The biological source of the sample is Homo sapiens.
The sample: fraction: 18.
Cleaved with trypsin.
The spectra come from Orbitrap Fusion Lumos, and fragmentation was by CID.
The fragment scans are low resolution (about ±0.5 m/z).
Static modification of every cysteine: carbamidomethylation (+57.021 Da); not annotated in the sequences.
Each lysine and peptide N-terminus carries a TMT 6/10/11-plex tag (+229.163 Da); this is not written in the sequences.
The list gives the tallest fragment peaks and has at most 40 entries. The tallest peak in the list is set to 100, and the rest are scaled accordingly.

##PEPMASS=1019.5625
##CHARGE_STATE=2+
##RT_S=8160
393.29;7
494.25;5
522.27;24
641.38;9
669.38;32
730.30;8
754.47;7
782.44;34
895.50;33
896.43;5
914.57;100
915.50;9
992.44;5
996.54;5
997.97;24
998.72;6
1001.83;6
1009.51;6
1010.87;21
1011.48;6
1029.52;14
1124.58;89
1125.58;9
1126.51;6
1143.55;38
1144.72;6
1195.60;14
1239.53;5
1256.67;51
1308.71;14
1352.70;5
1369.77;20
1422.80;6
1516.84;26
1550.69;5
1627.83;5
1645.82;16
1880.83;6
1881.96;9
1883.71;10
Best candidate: YEFILNDALNQSIIR, 0.99
Mods: only the fixed ones
Chemical formula: C90[13C]4H149N22[15N]O27
Monoisotopic mass: 2037.1098 Da
Precursor error: +0.3 ppm
Matched intensity: 88%
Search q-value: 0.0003
Protein: Interleukin-1 alpha (IL1A, P01583)
Species: Homo sapiens
Peak annotations: 393.29 b1 | 494.25 a2 | 522.27 b2 | 641.38 a3 | 669.38 b3 | 730.30 y6 | 754.47 a4 | 782.44 b4 | 895.50 b5 | 914.57 y8 | 915.50 y8 isotope | 992.44 b6-NH3 | 1009.51 b6 | 1010.87 precursor-H2O++ | 1011.48 y9-H2O | 1029.52 y9 | 1124.58 b7 | 1143.55 y10 | 1144.72 y10 isotope | 1195.60 b8 | 1239.53 y11-NH3 | 1256.67 y11 | 1308.71 b9 | 1352.70 y12-NH3 | 1369.77 y12 | 1422.80 b10 | 1516.84 y13 | 1550.69 b11 | 1627.83 y14-H2O | 1645.82 y14